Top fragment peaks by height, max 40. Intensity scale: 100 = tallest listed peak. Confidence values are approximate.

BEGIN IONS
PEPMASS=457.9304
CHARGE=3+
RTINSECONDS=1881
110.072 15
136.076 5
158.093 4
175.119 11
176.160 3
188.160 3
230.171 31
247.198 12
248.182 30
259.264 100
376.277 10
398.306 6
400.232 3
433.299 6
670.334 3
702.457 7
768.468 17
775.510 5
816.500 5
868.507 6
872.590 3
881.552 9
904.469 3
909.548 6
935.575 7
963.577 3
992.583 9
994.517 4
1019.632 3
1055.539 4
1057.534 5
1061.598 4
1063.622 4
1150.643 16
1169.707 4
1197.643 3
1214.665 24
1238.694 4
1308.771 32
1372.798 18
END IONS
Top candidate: (+229.16)-K(+229.16)DNFYAR
Chance of being right: 90%
Molecular formula: C57[13C]8H100N14[15N]2O16; Precursor mass error: -1.4 ppm; Explained intensity: 17%; Bond coverage: 4 of 6; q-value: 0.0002; Protein match: Oligopeptidase PepF (pepF, O31605); Protein's organism: Bacillus subtilis; Residues whose order the peaks leave open: K1-D2, Y5-A6
Fragment assignments: {"175.119": "y1 +R", "670.334": "y5", "702.457": "b2 +(+229.16)-K(+229.16)D", "816.500": "b3 +N", "963.577": "b4 +F", "158.093": "y1-NH3", "935.575": "a4", "136.076": "Y immonium", "230.171": "whole tag"}

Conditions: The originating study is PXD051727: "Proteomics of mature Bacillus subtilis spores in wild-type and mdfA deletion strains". Taxonomy: Bacillus subtilis PY79. Proteins were proteolysed with trypsin. Analysis was carried out on Orbitrap Fusion.